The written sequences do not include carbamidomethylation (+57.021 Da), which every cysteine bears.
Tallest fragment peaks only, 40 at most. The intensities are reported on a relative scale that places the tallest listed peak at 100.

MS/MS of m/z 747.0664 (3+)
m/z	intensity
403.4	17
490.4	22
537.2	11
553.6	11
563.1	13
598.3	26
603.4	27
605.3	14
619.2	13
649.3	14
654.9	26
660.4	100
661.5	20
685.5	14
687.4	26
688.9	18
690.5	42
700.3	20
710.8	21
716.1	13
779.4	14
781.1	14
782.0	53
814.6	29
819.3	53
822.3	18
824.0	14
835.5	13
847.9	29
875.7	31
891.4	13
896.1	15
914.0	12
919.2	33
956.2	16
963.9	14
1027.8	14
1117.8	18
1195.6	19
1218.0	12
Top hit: (+27.99)-SLALGTFAHTPALASLGLSNNR [30%]; or S(+27.99)LALGTFAHTPALASLGLSNNR [5%]; or anything else [65%]
Same sequence; the site is what is uncertain.
Precursor neutral mass: 2238.177 Da
Peak labels, taking the likeliest candidate: 403.4 is y3, 490.4 is y4, 563.1 is b11++, 603.4 is y5, 654.9 is b13++, 660.4 is y6, 661.5 is y6 M+1, 690.5 is b14++, 819.3 is b17++, 875.7 is b18++, 914.0 is y18++, 919.2 is b19++, 1195.6 is b12

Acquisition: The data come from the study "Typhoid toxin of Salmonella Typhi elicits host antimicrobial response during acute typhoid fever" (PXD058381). The sample originates from Homo sapiens. Conditions of this sample: material: blood plasma, immunodepleted of 14 abundant proteins. Proteins were cut into peptides with trypsin. Spectra were acquired by CID fragmentation; the instrument was LTQ Orbitrap Elite. Expect fragment mass errors of up to 0.5 m/z.